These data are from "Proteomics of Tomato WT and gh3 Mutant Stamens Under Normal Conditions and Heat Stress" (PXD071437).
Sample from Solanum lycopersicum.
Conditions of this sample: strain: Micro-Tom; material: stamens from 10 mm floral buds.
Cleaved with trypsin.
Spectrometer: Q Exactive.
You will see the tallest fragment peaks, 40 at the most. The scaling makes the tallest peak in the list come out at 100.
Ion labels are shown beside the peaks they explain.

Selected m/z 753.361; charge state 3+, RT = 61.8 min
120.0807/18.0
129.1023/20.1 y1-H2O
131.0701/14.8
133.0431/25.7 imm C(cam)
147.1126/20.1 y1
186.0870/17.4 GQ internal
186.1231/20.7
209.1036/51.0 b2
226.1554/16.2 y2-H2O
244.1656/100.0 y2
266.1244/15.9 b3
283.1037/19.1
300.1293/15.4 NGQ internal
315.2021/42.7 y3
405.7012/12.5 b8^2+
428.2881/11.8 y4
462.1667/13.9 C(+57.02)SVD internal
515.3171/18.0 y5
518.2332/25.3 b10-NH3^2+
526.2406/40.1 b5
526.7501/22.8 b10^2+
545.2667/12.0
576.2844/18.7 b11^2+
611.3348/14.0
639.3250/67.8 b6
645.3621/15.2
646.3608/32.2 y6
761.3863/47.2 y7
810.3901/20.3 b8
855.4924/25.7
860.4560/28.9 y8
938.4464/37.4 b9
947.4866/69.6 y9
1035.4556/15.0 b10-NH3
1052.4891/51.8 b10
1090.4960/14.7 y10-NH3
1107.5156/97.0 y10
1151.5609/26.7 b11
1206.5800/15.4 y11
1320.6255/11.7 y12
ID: AHGPYINGQNVC(+57.02)SVDMSLAPK (prob. 0.99)
Formula: C96H152N28O31S2; Calculated mass: 2257.0620 Da; Matched intensity: 88%; Bond coverage: 17 of 20; Observed mass: 2257.061 Da; Residues whose order the peaks leave open: A1-H2, P4-Y5, N7-G8